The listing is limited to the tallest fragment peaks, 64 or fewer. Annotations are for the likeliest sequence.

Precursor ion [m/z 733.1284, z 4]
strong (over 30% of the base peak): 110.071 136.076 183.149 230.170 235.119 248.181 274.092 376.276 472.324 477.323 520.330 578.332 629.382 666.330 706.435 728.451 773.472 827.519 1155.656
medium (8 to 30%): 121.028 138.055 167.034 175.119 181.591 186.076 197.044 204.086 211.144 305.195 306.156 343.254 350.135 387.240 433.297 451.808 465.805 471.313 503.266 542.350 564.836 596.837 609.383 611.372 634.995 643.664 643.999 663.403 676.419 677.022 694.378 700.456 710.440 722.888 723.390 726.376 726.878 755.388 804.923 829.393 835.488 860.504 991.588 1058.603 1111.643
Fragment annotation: 376.276 = y1 +K(+229.16); 433.297 = y2 +G; 520.330 = y3 +S; 676.419 = y5 +GV; 773.472 = y6 +P; 387.240 = y6++; 860.504 = y7 +S; 1058.603 = y9 +PT; 1155.656 = y10 +P; 578.332 = y10++; 343.254 = b1 +(+229.16)-L; 471.313 = b2 +Q; 542.350 = b3 +A; 629.382 = b4 +S; 728.451 = b5 +V; 827.519 = b6 +V; 611.372 = b4-H2O; 710.440 = b5-H2O; 700.456 = a5; 138.055 = HexNAc fragment; 186.076 = HexNAc-H2O; 204.086 = HexNAc; 274.092 = NeuAc-H2O; 991.588 = Y0++; 230.170 = intact tag
Peptide: (+229.16)-LQASVVPPTSPGVSGK(+229.16) with O-linked sugar of composition HexNAc1Hex1NeuAc2 (+947.323 Da); the site is not settled
Estimated confidence: very likely
Alternatives: none close

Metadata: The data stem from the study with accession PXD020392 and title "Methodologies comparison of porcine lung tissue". The sample material stems from Sus scrofa domesticus. The protein sample was treated with trypsin for digestion. Fragmentation: HCD; instrument: Orbitrap Fusion Lumos.